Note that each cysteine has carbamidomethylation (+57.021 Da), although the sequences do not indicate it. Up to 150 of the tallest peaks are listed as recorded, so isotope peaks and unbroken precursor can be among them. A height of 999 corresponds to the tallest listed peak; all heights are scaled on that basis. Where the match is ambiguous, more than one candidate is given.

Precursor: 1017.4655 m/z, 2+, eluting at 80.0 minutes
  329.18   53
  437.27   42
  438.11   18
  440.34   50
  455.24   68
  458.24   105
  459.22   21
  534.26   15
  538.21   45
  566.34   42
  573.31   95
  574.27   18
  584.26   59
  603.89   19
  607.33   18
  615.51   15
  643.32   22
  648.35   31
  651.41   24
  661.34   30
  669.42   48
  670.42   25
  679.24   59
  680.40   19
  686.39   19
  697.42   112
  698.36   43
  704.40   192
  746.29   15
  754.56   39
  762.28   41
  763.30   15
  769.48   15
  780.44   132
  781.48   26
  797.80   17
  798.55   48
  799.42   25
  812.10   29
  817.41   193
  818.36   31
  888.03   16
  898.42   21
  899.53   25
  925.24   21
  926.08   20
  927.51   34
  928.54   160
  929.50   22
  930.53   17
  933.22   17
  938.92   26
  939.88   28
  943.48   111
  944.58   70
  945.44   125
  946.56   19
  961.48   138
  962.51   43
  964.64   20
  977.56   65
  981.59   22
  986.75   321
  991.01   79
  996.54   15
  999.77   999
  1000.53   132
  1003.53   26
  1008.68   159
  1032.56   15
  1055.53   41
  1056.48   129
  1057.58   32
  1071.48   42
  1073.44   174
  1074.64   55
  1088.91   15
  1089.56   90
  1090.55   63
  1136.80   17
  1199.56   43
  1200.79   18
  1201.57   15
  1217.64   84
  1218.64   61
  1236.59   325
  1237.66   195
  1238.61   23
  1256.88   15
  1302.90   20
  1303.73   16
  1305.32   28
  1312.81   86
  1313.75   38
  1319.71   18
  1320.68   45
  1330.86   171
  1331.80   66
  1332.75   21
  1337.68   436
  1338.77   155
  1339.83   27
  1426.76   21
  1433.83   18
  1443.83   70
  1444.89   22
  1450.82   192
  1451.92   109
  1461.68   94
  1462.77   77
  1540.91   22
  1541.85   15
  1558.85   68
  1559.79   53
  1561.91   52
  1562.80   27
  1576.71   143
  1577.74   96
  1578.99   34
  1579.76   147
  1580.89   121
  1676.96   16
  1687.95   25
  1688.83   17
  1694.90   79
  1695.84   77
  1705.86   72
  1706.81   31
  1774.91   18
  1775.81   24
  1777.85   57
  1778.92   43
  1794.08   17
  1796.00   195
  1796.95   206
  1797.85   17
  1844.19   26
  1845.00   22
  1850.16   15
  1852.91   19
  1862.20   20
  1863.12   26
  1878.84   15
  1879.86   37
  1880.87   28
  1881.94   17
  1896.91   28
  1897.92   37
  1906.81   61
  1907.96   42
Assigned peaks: 329.18 y3 +SSK(+8), 458.24 y4 +E, 573.31 y5 +D, 704.40 y6 +M, 817.41 y7 +L, 945.44 y8 +Q, 1073.44 y9 +Q, 1236.59 y10 +Y, 1337.68 y11 +T, 1450.82 y12 +L, 1579.76 y13 +E, 1694.90 y14 +D, 1796.00 y15 +T, 1896.91 y16 +T, 455.24 b4, 584.26 b5 +E, 697.42 b6 +L, 798.55 b7 +T, 961.48 b8 +Y, 1089.56 b9 +Q, 1217.64 b10 +Q, 1330.86 b11 +L, 1461.68 b12 +M, 1576.71 b13 +D, 1705.86 b14 +E, 440.34 y4-H2O, 927.51 y8-H2O, 928.54 y8-NH3, 1055.53 y9-H2O, 1056.48 y9-NH3, 1320.68 y11-NH3, 1561.91 y13-H2O, 1777.85 y15-H2O, 437.27 b4-H2O, 566.34 b5-H2O, 679.24 b6-H2O, 780.44 b7-H2O, 943.48 b8-H2O, 1071.48 b9-H2O, 1199.56 b10-H2O, 1312.81 b11-H2O, 1443.83 b12-H2O, 1558.85 b13-H2O, 1775.81 b15-NH3, 1008.68 precursor-H2O++, 459.22 y4 13C, 574.27 y5 13C, 680.40 b6-H2O 13C, 698.36 b6 13C, 781.48 b7-H2O 13C, 818.36 y7 13C, 929.50 y8-NH3 13C, 944.58 b8-H2O 13C, 946.56 y8 13C, 962.51 b8 13C, 1057.58 y9-NH3 13C, 1074.64 y9 13C, 1090.55 b9 13C, 1237.66 y10 13C, 1331.80 b11 13C, 1338.77 y11 13C, 1444.89 b12-H2O 13C, 1451.92 y12 13C, 1462.77 b12 13C, 1577.74 b13 13C, 1580.89 y13 13C, 1695.84 y14 13C, 1706.81 b14 13C, 1796.95 y15 13C, 1897.92 y16 13C
Proposed peptides:
1. HTTDELTYQQLMDESSK(+8) | 0.99
Monoisotopic mass: 2032.9139 Da
Mass error: +1.3 ppm
Intensity explained: 66%
Cleavages seen: 14 of 16
Protein match: D-alanine--D-alanyl carrier protein ligase (dltA, A6QFE3)
Residues: 23-39
Species: Staphylococcus aureus
Order not fixed by the main ion series: S15-K17

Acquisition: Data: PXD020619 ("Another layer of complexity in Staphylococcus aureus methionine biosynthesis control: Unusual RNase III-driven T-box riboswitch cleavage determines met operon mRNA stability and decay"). The sample analysed here came from Staphylococcus aureus subsp. aureus str. Newman. Proteins were cut into peptides with trypsin. For these spectra the fragmentation method was CID. Fragment masses are of low resolution, good to about 0.5 m/z.